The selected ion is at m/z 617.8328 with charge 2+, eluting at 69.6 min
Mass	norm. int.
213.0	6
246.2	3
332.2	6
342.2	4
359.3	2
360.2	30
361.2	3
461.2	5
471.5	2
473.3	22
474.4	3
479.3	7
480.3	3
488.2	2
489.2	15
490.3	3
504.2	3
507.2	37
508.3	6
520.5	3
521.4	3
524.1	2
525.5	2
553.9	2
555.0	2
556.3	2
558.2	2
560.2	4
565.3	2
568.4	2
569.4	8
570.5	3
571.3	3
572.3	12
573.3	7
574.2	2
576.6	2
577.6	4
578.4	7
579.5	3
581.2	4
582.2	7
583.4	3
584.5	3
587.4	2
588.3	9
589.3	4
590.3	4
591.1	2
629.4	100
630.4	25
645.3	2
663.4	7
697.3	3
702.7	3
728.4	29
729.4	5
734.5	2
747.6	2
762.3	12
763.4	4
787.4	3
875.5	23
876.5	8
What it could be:
#1 [Delta:H(2)C(2)]-EGFFVGVLNAR | 90%
Calculated mass: 1233.6506 Da; Matched intensity: 73%; Cleavages seen: 6 of 10; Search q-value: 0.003; Taxon: Trypanosoma cruzi
Fragment assignments: 246.2 [y2 +AR], 473.3 [y4 +LN], 572.3 [y5 +V], 629.4 [y6 +G], 728.4 [y7 +V], 213.0 [b2 +[Delta:H(2)C(2)]-EG], 507.2 [b4 +FF], 663.4 [b6 +VG], 762.3 [b7 +V], 489.2 [b4-H2O], 588.3 [b5-H2O], 645.3 [b6-H2O], 332.2 [a3], 479.3 [a4], 360.2 [y3 or b3], 875.5 [y8 or b8], 474.4 [y4 isotope], 490.3 [b4-H2O isotope], 508.3 [b4 isotope], 589.3 [b5-H2O isotope], 630.4 [y6 isotope], 729.4 [y7 isotope], 763.4 [b7 isotope]

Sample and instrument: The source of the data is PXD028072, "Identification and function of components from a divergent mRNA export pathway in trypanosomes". This sample is of Trypanosoma cruzi Dm28c origin. Recorded for this sample: strain: Dm28c; genotype: wild type. Digestion of the proteins employed trypsin. The measurements were made on LTQ Orbitrap XL ETD. Fragment m/z values are accurate only to about 0.5.